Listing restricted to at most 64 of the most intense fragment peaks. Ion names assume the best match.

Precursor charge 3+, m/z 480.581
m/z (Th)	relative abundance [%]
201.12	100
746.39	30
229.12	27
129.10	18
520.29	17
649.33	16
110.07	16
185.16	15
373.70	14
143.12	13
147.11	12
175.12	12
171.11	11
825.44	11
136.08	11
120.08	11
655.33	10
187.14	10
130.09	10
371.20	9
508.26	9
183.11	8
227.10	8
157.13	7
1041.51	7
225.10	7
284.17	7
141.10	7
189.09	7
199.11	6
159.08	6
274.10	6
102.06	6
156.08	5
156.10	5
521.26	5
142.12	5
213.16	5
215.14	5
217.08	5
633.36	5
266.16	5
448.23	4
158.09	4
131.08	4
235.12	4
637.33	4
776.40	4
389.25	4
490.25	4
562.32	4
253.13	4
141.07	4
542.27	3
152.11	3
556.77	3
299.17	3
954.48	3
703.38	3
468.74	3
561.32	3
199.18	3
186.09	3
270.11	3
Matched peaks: imm. E at 102.06, imm. H at 110.07, imm. F at 120.08, y1-H2O at 129.10, y1-NH3 at 130.09, int(AS-CO) at 131.08, int(AS-H2O) at 141.07, int(VA-CO) at 143.12, y1 at 147.11, int(AS) at 159.08, int(VA) at 171.11, int(LV-CO) at 185.16, int(SE-CO) at 189.09, a2 at 201.12, int(LV) at 213.16, int(SE) at 217.08, int(HS) at 225.10, b2 at 229.12, y2-H2O at 266.16, int(SEG) at 274.10, y2 at 284.17, y3 at 371.20, y8-H2O++ at 468.74, y4-H2O at 490.25, y4 at 508.26, y9++ at 521.26, y10++ at 556.77, y5 at 655.33, y7 at 825.44, y8 at 954.48, y9 at 1041.51
Best hit: DLVASEGLFHSHK 0.99
Mods: none
Chemical formula: C64H98N18O20
Calculated mass: 1438.7205 Da
Intensity explained: 61%

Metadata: Proteolysis was carried out with trypsin. Fragmentation by HCD; spectra measured on Q Exactive HF.